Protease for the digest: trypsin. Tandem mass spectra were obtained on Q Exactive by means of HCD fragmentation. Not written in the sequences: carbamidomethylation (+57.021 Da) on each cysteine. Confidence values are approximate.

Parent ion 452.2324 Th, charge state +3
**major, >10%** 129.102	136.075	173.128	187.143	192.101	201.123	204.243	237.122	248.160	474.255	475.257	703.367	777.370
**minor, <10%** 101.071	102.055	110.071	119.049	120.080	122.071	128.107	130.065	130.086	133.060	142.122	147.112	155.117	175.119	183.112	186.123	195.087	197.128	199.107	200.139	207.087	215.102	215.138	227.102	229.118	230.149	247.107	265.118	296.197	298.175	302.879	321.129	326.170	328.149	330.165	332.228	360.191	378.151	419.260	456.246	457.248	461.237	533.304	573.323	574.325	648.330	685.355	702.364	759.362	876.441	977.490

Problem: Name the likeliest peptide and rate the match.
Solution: YTLTVEN(+0.98)NSGKK
Est. probability: 0.95

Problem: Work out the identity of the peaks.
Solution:
136.075  Y immonium
129.102  y1-H2O
777.370  y7
237.122  a2
648.330  y6
147.112  y1
533.304  y5
876.441  y8
102.055  E immonium
265.118  b2
419.260  y4
977.490  y9
130.086  y1-NH3
247.107  b2-H2O
759.362  y7-H2O
330.165  internal TVE
360.191  b3-H2O
332.228  y3
461.237  b4-H2O